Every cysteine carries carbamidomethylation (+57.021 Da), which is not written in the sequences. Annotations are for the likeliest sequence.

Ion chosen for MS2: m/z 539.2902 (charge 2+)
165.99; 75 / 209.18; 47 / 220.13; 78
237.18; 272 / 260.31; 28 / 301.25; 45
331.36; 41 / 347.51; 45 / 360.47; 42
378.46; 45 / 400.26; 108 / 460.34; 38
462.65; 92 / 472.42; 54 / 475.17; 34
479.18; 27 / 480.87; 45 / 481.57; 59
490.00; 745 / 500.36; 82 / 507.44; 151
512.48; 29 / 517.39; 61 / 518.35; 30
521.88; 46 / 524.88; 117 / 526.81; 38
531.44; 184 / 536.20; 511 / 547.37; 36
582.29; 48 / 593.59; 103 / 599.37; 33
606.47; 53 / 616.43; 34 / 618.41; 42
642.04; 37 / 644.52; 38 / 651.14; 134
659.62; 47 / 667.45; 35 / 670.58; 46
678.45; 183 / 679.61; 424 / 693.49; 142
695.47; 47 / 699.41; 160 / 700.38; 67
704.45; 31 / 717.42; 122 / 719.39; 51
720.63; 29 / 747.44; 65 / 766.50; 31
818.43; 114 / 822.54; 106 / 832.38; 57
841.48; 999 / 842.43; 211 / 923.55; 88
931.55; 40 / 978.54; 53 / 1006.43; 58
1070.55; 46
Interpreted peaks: y2 +LK (260.31), y3 +A (331.36), y4 +E (460.34), y5 +A (531.44), y6 +F (678.45), y7 +Y (841.48), y8 +H (978.54), y8^2 (490.00), b2 +VH (237.18), b3 +Y (400.26), b4 +F (547.37), b5 +A (618.41), b6 +E (747.44), b7 +A (818.43), b8 +L (931.55), a2 (209.18), a6 (719.39), y7 iso1 (842.43)
Match: VHYFAEALK (0.99)
Modified residues: none
Calculated monoisotopic mass: 1076.5655 Da
Precursor error: +0.3 ppm
Intensity explained: 47%
Backbone bonds with an ion: 8 of 8
Precursor neutral mass: 1076.566 Da

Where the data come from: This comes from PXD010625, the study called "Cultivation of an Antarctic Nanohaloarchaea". The sample: run type: fraction series; organism: Candidatus Nanohaloarchaeum antarcticus with Halorubrum lacusprofundi (enrichment co-culture); material: cells (whole cell protein extract); extract: SDS-PAGE gel slice, in-gel trypsin digest; fraction: gel slice 52-95 kDa. The digest was prepared with trypsin. The measurements were made on Orbitrap Fusion Lumos. Fragments were measured at unit resolution, so match them within 0.5 m/z.